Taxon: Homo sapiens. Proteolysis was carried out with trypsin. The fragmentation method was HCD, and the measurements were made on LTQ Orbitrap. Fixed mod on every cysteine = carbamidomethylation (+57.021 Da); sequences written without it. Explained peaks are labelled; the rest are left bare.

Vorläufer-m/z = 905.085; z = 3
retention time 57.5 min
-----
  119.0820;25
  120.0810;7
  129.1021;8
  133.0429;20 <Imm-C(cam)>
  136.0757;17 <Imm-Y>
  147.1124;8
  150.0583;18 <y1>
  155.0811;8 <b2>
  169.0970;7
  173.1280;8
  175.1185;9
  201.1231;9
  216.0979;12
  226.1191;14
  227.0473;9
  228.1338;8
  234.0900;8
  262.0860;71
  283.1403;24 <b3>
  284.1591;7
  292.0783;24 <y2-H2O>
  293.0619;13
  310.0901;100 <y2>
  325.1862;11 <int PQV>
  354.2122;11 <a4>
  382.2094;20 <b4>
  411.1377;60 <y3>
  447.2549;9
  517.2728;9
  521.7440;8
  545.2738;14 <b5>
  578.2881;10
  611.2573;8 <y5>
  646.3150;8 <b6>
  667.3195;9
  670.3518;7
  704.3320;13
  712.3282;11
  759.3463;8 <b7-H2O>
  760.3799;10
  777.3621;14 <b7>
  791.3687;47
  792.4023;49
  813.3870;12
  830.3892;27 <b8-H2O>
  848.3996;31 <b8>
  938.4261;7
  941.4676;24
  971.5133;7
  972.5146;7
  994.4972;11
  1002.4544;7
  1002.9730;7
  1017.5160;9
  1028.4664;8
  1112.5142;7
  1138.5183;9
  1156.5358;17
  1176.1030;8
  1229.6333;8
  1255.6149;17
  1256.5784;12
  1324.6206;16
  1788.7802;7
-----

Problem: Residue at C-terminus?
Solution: Residue: methionine (M).

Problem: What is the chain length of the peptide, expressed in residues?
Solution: Length: 24 residues.

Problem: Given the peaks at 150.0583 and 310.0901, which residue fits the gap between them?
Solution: Here the gap is 160.0318, a match for cysteine (C) with carbamidomethylation with its residue mass of 160.0306.

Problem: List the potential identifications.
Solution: GPQVYTMAPPKEEMTQSQVSITCM, probability 99%

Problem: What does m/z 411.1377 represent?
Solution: m/z 411.1377 is due to y3, that is, the last 3 residues (TCM), charge 1+.

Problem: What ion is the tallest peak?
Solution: m/z 310.0901 is y2: the last 2 residues (CM), charge 1+.

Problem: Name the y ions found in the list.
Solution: y1, y2, y3 and y5.

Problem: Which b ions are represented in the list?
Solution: b2, b3, b4, b5, b6, b7 and b8.